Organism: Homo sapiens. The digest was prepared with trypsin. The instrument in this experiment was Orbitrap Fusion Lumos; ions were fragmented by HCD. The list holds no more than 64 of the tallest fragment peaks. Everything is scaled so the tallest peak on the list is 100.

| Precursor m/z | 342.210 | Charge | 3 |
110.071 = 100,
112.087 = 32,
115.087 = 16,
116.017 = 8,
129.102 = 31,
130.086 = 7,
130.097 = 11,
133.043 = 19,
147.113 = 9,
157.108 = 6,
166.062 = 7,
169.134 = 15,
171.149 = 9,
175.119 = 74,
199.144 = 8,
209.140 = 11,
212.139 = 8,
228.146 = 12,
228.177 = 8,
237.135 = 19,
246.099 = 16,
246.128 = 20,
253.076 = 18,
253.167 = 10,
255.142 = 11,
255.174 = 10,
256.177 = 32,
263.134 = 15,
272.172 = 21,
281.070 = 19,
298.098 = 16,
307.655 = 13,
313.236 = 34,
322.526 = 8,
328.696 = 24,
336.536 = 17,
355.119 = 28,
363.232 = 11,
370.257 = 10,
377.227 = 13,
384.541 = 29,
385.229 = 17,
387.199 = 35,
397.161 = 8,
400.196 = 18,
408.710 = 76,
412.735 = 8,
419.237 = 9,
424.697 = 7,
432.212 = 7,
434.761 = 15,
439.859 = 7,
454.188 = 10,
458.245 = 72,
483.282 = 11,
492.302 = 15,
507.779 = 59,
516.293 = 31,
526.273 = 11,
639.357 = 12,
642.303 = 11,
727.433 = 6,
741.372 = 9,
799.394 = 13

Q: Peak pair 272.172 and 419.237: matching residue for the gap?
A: Difference 147.065, in line with phenylalanine (F) (residue mass 147.068).

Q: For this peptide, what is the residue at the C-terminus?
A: Arginine, written R.

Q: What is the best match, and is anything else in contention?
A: RVPRPFPR
Probability correct: 99%

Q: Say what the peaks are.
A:
175.12	y1
112.09	immonium R-NH3
256.18	b2
516.29	y4
272.17	y2
385.23	y6^2
336.54	parent-NH3^3
434.76	y7^2
492.30	b4-NH3
377.23	b6^2
255.14	y2-NH3
255.17	b4^2
419.24	y3
228.18	a2
157.11	y1-H2O

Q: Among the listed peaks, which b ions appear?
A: b2, b4 and b6.